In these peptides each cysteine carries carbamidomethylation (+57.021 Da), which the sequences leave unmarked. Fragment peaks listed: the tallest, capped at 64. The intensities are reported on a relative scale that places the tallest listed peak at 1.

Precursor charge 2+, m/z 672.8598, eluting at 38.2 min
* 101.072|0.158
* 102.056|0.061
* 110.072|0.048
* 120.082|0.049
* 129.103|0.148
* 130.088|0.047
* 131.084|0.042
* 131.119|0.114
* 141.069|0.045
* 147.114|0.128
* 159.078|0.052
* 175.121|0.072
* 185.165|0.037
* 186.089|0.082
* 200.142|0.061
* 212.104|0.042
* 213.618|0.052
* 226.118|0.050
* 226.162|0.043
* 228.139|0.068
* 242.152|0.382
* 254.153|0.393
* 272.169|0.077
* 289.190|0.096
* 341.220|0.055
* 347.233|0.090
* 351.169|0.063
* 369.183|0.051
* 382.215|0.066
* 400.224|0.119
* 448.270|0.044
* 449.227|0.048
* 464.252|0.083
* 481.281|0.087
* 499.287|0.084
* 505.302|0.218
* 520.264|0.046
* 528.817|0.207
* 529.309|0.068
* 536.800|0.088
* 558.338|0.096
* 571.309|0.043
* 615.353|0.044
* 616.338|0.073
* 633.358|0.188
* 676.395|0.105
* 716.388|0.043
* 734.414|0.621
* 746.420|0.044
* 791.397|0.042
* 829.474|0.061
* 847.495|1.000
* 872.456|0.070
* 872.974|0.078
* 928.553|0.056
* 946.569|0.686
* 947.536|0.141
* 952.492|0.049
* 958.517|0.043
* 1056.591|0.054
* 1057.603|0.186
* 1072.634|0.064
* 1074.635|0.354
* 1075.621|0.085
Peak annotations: [(101.072, "imm(Q)"), (129.103, "y1-H2O"), (130.088, "y1-NH3"), (147.114, "y1"), (186.089, "b2"), (449.227, "y4"), (520.264, "y5"), (536.800, "y10++"), (571.309, "y11-H2O++"), (746.420, "y7"), (829.474, "y8-H2O"), (847.495, "y8"), (958.517, "y9-NH3")]
Candidate peptides:
1) ANSPQTLLAGMNK (probable)
Mods: none
Monoisotopic mass: 1343.6867 Da
Error: +13.6 ppm
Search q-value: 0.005
Protein match: ATP-binding cassette sub-family E member 1 (ABCE1, P61221)
Location: 545-557

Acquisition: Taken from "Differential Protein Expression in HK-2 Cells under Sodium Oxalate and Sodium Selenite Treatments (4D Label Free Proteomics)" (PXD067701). This sample is of Homo sapiens origin. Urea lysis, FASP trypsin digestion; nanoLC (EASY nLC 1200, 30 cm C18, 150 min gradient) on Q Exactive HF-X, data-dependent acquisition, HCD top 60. The digestion used trypsin. Method used for fragmentation: HCD.